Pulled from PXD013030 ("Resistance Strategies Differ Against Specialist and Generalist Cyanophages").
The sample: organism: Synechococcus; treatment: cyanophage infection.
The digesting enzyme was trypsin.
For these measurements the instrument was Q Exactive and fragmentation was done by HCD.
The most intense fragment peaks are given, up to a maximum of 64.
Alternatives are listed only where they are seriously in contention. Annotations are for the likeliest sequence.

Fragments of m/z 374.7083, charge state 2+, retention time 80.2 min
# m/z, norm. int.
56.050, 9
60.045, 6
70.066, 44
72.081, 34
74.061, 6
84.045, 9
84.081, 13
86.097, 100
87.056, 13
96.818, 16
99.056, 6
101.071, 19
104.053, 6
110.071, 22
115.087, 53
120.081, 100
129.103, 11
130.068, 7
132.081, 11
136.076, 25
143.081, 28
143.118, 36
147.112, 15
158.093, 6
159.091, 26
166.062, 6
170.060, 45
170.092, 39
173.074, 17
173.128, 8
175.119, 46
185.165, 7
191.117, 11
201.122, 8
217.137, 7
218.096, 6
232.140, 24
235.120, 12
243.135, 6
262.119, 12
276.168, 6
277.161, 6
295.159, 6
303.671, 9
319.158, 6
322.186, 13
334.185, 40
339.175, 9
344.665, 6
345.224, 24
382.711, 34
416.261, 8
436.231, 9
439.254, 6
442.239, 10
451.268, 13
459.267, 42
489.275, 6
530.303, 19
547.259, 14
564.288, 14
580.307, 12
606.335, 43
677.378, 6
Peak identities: 175.119 y1 +R, 232.140 y2 +G, 345.224 y3 +I, 459.267 y4 +N, 606.335 y5 +F, 303.671 y5^2, 677.378 y6 +A, 143.081 b2 +AA, 158.093 y1-NH3, 442.239 y4-NH3, 295.159 y5-NH3^2, 115.087 a2, 262.119 internal-FN, 86.097 imm L/I, 87.056 imm N, 120.081 imm F
Candidates: {"AAFNIGR": 0.99}
Modified residues: none
Molecular formula: C33H53N11O9
Theoretical neutral mass: 747.4028 Da
Bond coverage: 6 of 6
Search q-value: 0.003
Termini: one end was not made by the enzyme